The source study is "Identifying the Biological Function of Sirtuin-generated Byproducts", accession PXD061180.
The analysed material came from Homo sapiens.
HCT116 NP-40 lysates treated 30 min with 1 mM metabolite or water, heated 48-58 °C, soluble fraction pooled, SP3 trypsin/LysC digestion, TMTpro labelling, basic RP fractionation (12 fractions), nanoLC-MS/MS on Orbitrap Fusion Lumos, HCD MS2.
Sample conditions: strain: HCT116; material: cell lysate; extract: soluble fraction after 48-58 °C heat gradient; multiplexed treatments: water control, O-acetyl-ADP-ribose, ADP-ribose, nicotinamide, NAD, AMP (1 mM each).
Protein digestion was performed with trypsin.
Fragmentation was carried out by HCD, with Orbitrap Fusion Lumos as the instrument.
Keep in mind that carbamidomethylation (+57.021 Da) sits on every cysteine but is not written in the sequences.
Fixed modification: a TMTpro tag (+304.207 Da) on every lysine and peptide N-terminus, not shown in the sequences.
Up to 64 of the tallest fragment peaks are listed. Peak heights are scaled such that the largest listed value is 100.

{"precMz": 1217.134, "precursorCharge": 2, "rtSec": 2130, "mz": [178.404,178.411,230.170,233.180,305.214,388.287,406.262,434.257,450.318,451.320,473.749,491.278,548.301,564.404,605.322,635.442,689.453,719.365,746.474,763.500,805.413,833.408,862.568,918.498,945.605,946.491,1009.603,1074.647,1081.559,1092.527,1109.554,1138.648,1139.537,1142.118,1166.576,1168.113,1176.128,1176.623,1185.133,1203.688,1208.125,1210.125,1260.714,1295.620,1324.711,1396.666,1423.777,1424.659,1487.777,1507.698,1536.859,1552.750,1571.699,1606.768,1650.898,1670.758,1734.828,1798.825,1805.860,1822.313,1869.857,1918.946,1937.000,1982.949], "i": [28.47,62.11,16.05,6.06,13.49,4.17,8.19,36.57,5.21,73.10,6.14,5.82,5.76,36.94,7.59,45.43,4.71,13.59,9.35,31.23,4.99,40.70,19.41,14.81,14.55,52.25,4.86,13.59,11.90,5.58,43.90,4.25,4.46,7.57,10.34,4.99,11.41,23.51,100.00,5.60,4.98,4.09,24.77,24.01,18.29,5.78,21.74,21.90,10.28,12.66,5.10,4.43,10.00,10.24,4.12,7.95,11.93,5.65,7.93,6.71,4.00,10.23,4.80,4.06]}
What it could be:
1. EGGGNNLYGEEM[+15.9949]VQALK (99%)
Modifications: oxidation on M12
Intensity explained: 81%
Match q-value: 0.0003
From protein: Glutathione synthetase (GSS, P48637)
Position in protein: 368-384
Precursor neutral mass: 2432.253 Da
Order taken from the database: none
Peak labels:
- 305.214: intact tag
- 406.262: a1+
- 434.257: b1+
- 451.320: y1+
- 491.278: b2+
- 548.301: b3+
- 564.404: y2+
- 605.322: b4+
- 635.442: y3+
- 719.365: b5+
- 746.474: y4-NH3+
- 763.500: y4+
- 805.413: a6+
- 833.408: b6+
- 862.568: y5+
- 918.498: a7+
- 945.605: y6-CH4SO+
- 946.491: b7+
- 1009.603: y6+
- 1074.647: y7-CH4SO+
- 1081.559: a8+
- 1092.527: b8-NH3+
- 1109.554: b8+
- 1138.648: y7+
- 1166.576: b9+
- 1185.133: precursor-CH4SO++
- 1203.688: y8-CH4SO+
- 1208.125: precursor-H2O++
- 1260.714: y9-CH4SO+
- 1295.620: b10+
- 1324.711: y9+
- 1396.666: a11+
- 1423.777: y10-CH4SO+
- 1424.659: b11+
- 1487.777: y10+
- 1507.698: b12-CH4SO+
- 1536.859: y11-CH4SO+
- 1571.699: b12+
- 1606.768: b13-CH4SO+
- 1650.898: y12-CH4SO+
- 1670.758: b13+
- 1734.828: b14-CH4SO+
- 1798.825: b14+
- 1805.860: b15-CH4SO+
- 1869.857: b15+
- 1918.946: b16-CH4SO+
- 1982.949: b16+